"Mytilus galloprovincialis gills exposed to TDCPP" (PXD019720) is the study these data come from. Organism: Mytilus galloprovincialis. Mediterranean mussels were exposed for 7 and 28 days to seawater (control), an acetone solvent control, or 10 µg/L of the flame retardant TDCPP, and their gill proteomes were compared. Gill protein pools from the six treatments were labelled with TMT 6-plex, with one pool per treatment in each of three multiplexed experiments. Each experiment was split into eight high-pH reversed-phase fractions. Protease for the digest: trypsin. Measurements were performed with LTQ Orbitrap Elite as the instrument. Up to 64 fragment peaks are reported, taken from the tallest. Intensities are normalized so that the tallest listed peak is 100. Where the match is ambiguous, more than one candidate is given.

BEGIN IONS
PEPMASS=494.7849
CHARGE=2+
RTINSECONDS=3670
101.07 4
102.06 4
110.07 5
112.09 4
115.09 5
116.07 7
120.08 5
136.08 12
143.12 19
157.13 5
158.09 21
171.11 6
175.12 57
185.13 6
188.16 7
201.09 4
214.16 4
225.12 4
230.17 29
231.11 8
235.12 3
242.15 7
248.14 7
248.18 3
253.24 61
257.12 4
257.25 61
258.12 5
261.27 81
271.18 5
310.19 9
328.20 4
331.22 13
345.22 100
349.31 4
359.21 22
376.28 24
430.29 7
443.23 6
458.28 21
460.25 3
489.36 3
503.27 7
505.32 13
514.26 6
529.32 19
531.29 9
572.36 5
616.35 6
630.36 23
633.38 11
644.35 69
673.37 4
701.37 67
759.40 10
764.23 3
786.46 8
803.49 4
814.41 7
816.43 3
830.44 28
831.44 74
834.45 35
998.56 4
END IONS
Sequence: [TMT6plex]-EVADGLR
Estimated confidence: confident, 99%
Calculated mass: 987.5552 Da
Share of listed intensity explained: 48%
Backbone bonds with an ion: 6 of 6
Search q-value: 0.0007
From protein: EF-hand domain-containing protein (MGAL_10B057495, A0A8B6G050)
Residues: 186-192
Organism: Mytilus galloprovincialis
Residues the ladder does not order: none
Annotated peaks:
  345.22 y3
  644.35 b4
  701.37 b5
  175.12 y1
  230.17 intact tag
  630.36 y6
  359.21 b1
  158.09 y1-NH3
  458.28 b2
  529.32 b3
  143.12 internal VA-CO
  331.22 a1
  531.29 y5
  430.29 a2
  443.23 y4-NH3
  514.26 y5-NH3
  171.11 internal VA
  616.35 a4
  271.18 y2-NH3
  112.09 imm(R-NH3)
  102.06 imm(E)
  328.20 y3-NH3
  673.37 a5
  460.25 y4